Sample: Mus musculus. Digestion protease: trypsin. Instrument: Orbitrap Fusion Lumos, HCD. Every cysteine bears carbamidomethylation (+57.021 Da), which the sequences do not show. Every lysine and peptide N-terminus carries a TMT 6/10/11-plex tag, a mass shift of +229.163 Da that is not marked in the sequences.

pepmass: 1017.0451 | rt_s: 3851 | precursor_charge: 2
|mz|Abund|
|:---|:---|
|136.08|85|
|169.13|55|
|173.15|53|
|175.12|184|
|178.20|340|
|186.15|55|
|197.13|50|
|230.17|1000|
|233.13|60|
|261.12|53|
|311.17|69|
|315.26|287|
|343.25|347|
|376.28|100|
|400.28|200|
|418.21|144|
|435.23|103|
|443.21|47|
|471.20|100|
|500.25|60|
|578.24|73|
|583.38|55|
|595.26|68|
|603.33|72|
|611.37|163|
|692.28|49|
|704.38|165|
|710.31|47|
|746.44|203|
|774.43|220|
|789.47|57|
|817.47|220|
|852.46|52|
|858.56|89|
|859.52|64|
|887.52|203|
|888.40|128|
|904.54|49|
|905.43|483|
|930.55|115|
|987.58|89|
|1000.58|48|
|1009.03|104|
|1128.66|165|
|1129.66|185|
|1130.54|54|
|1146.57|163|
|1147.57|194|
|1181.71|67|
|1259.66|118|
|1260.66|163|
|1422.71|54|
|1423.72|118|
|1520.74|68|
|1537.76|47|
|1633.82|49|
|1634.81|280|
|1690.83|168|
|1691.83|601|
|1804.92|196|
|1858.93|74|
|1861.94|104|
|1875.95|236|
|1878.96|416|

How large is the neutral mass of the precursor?
2032.076 Da. Working: subtract the proton mass 1.00728 from the m/z, then multiply by 2.

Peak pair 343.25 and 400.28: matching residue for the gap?
Subtraction gives 57.03, which matches the residue mass of glycine (G) (57.02).

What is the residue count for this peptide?
Residues: 15.

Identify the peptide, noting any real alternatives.
LGPNYLQIPVNCPYR
Conf.: 99%
Alternatives: none

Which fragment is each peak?
136.08 = immonium Y, 175.12 = y1, 230.17 = cleaved tag, 311.17 = internal-PVN, 315.26 = a1, 343.25 = b1, 400.28 = b2, 418.21 = y3-17, 435.23 = y3, 471.20 = internal-PVNC, 578.24 = y4-17, 583.38 = a4, 595.26 = y4, 611.37 = b4, 692.28 = y5-17, 746.44 = a5, 774.43 = b5, 859.52 = a6, 887.52 = b6, 888.40 = y7-17, 905.43 = y7, 1128.66 = b8, 1129.66 = b8 isotope, 1146.57 = y9, 1147.57 = y9 isotope, 1259.66 = y10, 1260.66 = y10 isotope, 1422.71 = y11, 1633.82 = y13, 1690.83 = y14

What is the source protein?
Catalase (Cat, P24270), residues 366 to 380; the same sequence is also encoded elsewhere (other genes: 1).

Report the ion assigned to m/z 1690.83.
The signal at m/z 1690.83 is annotated y14: the last 14 residues (GPNYLQIPVNCPYR), charge 1+.

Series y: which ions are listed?
y1, y3, y4, y7, y9, y10, y11, y13 and y14.